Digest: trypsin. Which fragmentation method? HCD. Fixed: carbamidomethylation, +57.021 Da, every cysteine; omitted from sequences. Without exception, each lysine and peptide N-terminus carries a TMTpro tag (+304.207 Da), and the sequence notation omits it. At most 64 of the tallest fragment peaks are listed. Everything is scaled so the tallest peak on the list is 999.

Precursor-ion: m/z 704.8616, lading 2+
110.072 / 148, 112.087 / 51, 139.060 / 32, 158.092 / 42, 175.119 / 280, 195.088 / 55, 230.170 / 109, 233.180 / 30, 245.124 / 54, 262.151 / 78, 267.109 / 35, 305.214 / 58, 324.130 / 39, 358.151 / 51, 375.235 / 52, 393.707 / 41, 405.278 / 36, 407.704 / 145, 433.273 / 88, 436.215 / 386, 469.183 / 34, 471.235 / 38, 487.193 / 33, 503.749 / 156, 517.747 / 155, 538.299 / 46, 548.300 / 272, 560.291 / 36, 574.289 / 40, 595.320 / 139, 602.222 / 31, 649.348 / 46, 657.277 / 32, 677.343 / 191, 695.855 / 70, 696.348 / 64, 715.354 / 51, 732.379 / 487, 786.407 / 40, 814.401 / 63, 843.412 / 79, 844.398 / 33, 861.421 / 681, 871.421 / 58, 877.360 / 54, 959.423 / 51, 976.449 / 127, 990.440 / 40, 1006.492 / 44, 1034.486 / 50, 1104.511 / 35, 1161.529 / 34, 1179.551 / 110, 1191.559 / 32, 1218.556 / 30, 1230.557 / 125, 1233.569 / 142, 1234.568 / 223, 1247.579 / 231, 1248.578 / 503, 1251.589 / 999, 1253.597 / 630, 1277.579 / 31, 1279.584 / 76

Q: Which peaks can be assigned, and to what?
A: 175.12 is y1 +R | 262.15 is y2 +S | 375.24 is y3 +I | 538.30 is y4 +Y | 595.32 is y5 +G | 732.38 is y6 +H | 861.42 is y7 +E | 976.45 is y8 +D | 433.27 is b1 +Q | 548.30 is b2 +D | 677.34 is b3 +E | 814.40 is b4 +H | 407.70 is b4(2+) | 871.42 is b5 +G | 436.22 is b5(2+) | 1034.49 is b6 +Y | 517.75 is b6(2+) | 574.29 is b7(2+) +I | 158.09 is y1-NH3 | 245.12 is y2-NH3 | 715.35 is y6-NH3 | 843.41 is y7-H2O | 844.40 is y7-NH3 | 959.42 is y8-NH3 | 405.28 is a1 | 649.35 is a3 | 786.41 is a4 | 1006.49 is a6 | 695.86 is p-H2O(2+) | 696.35 is p-NH3(2+) | 195.09 is internal-HG | 267.11 is internal-EH | 324.13 is internal-EHG | 358.15 is internal-HGY | 471.24 is internal-HGYI | 487.19 is internal-EHGY | 110.07 is immonium H | 112.09 is immonium R-NH3 | 305.21 is tag ion

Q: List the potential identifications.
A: QDEHGYISR (prob. 0.99)

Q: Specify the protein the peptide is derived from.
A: Heat shock protein beta-1 (HSPB1, P04792, Homo sapiens), residues 128 to 136.

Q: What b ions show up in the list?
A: b1, b2, b3, b4, b5, b6 and b7.